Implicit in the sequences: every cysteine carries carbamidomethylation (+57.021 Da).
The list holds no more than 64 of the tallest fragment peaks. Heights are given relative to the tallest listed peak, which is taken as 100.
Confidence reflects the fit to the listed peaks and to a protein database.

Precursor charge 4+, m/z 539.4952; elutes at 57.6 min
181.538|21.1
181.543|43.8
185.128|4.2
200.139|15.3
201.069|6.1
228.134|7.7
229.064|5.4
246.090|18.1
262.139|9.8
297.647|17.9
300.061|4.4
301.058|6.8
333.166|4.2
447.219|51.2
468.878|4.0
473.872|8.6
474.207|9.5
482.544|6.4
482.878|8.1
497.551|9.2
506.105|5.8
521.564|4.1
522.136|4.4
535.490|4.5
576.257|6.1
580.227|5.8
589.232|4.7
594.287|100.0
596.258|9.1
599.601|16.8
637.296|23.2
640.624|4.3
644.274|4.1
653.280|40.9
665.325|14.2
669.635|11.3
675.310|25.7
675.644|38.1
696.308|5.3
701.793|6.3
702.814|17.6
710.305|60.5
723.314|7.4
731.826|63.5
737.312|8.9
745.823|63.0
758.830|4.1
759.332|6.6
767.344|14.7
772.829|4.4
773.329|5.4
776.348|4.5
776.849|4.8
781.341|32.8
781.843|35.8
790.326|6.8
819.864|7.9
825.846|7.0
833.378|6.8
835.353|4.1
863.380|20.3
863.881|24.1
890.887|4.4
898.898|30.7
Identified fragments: no assignments
Ranking: unknown
Observed mass: 2153.952 Da

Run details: In terms of species, the sample is from Homo sapiens. Experimental condition: treatment: in situ SDA crosslinking with UV; fraction: SEC fraction 6. The digesting enzyme was trypsin. MS used: Orbitrap Eclipse.